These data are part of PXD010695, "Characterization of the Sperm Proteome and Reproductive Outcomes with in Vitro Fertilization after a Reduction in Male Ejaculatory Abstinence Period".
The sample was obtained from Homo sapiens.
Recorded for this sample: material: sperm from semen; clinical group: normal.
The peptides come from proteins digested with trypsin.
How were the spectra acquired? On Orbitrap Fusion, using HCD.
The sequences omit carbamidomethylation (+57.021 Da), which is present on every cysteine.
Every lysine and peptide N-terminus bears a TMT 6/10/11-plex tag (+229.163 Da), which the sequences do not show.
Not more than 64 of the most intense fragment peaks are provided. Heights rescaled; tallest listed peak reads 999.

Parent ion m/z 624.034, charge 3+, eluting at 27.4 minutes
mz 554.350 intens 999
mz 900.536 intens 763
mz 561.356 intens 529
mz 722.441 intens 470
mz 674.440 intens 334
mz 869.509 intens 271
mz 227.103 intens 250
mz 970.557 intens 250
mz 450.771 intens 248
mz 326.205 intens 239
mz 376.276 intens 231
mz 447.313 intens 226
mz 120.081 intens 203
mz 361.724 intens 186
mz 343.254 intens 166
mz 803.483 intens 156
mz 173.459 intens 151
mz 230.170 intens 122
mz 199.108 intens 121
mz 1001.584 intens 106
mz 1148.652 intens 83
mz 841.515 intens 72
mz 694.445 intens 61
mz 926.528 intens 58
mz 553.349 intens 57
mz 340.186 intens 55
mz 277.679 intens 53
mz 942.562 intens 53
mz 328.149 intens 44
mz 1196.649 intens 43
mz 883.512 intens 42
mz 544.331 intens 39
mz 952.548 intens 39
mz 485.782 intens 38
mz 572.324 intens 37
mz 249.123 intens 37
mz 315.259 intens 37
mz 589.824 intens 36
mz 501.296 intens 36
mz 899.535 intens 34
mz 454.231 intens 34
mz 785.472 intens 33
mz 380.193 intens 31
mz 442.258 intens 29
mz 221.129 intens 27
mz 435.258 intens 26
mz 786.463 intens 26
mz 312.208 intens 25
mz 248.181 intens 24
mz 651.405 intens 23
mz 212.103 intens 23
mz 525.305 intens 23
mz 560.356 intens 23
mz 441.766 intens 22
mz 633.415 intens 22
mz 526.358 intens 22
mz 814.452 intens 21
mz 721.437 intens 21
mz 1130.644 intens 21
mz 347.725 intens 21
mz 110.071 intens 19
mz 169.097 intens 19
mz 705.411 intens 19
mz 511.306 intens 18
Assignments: y1 376.276, y2 447.313, y3 561.356, y4 674.440, y5 803.483, y6 900.536, y6++ 450.771, y7 1001.584, y7++ 501.296, y8 1148.652, b1 343.254, b3 554.350, b4 651.405, b5 722.441, b6 869.509, b7 970.557, b9 1196.649, y3-NH3 544.331, y5-H2O 785.472, y5-NH3 786.463, y6-NH3 883.512, y6-H2O++ 441.766, y6-NH3++ 442.258, y8-H2O 1130.644, b5-NH3 705.411, b7-H2O 952.548, a1 315.259, a3 526.358, a5 694.445, a6 841.515, a7 942.562, internal PA 169.097, internal TP 199.108, internal PN 212.103, internal FT-CO 221.129, internal PE 227.103, internal FT 249.123, internal TPE 328.149, internal PEI 340.186, internal PNPA 380.193, internal PEIN 454.231, F immonium 120.081, whole tag 230.170
Candidate peptides:
* LPNPAFTPEINAK [high, 99%]
Modified residues: only the fixed ones
Calculated monoisotopic mass: 1869.0766 Da
Matched intensity: 85%
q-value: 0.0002
Source protein: Dynein axonemal heavy chain 8 (DNAH8, Q96JB1)
Location: 3563-3575
Organism: Homo sapiens